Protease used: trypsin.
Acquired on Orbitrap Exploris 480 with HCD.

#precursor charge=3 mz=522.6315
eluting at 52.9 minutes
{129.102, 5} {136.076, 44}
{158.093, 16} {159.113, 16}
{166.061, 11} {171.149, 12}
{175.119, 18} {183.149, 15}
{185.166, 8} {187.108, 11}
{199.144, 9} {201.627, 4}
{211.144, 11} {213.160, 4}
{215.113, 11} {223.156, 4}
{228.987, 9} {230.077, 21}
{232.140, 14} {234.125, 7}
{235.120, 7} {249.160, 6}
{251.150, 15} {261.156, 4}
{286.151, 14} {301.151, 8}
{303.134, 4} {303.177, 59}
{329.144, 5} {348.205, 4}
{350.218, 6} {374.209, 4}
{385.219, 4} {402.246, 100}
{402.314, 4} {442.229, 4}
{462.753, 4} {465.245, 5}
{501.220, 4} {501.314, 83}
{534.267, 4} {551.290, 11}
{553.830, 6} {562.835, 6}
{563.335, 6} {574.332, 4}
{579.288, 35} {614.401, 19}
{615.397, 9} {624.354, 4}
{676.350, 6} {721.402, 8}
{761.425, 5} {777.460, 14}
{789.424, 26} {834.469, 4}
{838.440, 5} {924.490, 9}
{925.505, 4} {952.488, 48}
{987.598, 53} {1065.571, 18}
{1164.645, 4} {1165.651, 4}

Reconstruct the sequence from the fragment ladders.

Precursor record: m/z 522.6315 | charge 3+ | neutral mass 1564.873 Da.

y ladder, read from the C-terminal end, beginning with water plus a proton (19.018):
y1 175.119: +156.101 = R
y2 232.140: +57.021 = G
y3 303.177: +71.037 = A
y4 402.246: +99.069 = V
y5 501.314: +99.068 = V
y6 614.401: +113.087 = L/I
y7 777.460: +163.059 = Y
y9 987.598: +210.138 = a mass that would fit L/I + P
From the last y ion to the whole peptide (MH+): 578.28 = an unassigned stretch

The b-ion series, read from the N-terminus, with a start of 1.007 (one proton):
b(n) 230.077: +229.070 = a mass that would fit D + N
b(n) 329.144: +99.067 = V
b(n) 442.229: +113.085 = L/I
b(n) 579.288: +137.059 = H
b(n) 789.424: +210.136 = a mass that would fit L/I + P
b(n) 952.488: +163.064 = Y
b(n) 1065.571: +113.083 = L/I
b(n) 1164.645: +99.074 = V

From these steps alone: [229.070 Da]VLH[210.136 Da]YLVVAGR. L = Leu or Ile.

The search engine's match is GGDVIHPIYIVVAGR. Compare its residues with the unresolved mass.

229.070 = GGD (calculated 229.070)
210.136 = PI (calculated 210.137)
Whole peptide: calculated 1564.873 Da, measured 1564.873.

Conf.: almost certain, 99%
Peak labels:
402.246 → y4
501.314 → y5
303.177 → y3
987.598 → y9
952.488 → b9
136.076 → imm. Y
579.288 → b6
789.424 → b8
230.077 → b3
614.401 → y6
175.119 → y1
1065.571 → b10
158.093 → y1-NH3
251.150 → IH internal
183.149 → PI-CO internal
777.460 → y7
286.151 → y3-NH3
232.140 → y2
171.149 → VV-CO internal
551.290 → a6
215.113 → y2-NH3
211.144 → PI internal
199.144 → VV internal
924.490 → a9
301.151 → a4
185.166 → VI-CO internal
235.120 → HP internal
350.218 → VIH internal
563.335 → y10^2 M+1
562.835 → y10^2
761.425 → a8
465.245 → DVIH internal
329.144 → b4
385.219 → y4-NH3
442.229 → b5
1165.651 → b11 M+1
201.627 → y4^2
374.209 → PIY internal
1164.645 → b11
213.160 → VI internal
223.156 → IH-CO internal
348.205 → IHP internal